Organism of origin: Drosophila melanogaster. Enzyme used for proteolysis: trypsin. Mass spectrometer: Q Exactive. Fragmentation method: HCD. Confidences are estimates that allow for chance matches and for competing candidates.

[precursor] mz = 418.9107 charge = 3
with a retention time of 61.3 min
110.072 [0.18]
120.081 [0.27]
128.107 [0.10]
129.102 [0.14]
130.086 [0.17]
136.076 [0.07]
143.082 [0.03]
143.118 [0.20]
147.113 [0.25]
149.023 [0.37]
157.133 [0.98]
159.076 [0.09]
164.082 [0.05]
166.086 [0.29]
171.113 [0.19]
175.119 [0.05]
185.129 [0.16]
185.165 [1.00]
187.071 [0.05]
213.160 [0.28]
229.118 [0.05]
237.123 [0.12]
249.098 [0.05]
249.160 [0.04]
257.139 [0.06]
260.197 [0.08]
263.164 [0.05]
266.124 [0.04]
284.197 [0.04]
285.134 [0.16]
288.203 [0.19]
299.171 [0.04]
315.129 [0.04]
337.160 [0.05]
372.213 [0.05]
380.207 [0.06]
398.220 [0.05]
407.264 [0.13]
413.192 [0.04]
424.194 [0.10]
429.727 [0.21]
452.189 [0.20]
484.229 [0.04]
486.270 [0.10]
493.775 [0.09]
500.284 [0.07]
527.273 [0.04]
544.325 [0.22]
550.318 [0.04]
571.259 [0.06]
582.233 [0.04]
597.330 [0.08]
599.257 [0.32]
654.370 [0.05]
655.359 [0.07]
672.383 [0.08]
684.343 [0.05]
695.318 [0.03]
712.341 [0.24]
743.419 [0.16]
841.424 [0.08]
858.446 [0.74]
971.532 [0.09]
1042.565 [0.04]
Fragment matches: 147.113 [y1 +K], 260.197 [y2 +L], 407.264 [y3 +F], 544.325 [y4 +H], 672.383 [y5 +Q], 743.419 [y6 +A], 372.213 [y6^2], 858.446 [y7 +N(+0.98)], 429.727 [y7^2], 971.532 [y8 +L], 486.270 [y8^2], 1042.565 [y9 +A], 213.160 [b2 +IV], 284.197 [b3 +A], 129.102 [y1-18], 130.086 [y1-17], 655.359 [y5-17], 841.424 [y7-17], 185.165 [a2], 143.118 [internal VA-28], 157.133 [internal AL-28], 159.076 [internal N(+0.98)A-28], 171.113 [internal VA], 185.129 [internal AL], 187.071 [internal N(+0.98)A], 229.118 [internal LN(+0.98)], 257.139 [internal HF-28], 266.124 [internal QH], 285.134 [internal HF], 315.129 [internal N(+0.98)AQ], 337.160 [internal AQH], 398.220 [internal HFL], 413.192 [internal QHF], 452.189 [internal N(+0.98)AQH], 484.229 [internal AQHF], 110.072 [immonium H], 120.081 [immonium F]
Proposed sequence: IVALN(+0.98)AQHFLK
Confidence in the match: 99%
Mass error: -2.3 ppm
Cleavages seen: 9 of 10
Source protein: rRNA 2'-O-methyltransferase fibrillarin (Fib, Q9W1V3)
Location: 270-280
Organism: Drosophila melanogaster
Neutral mass: 1253.710 Da
Order not fixed by the main ion series: I1-V2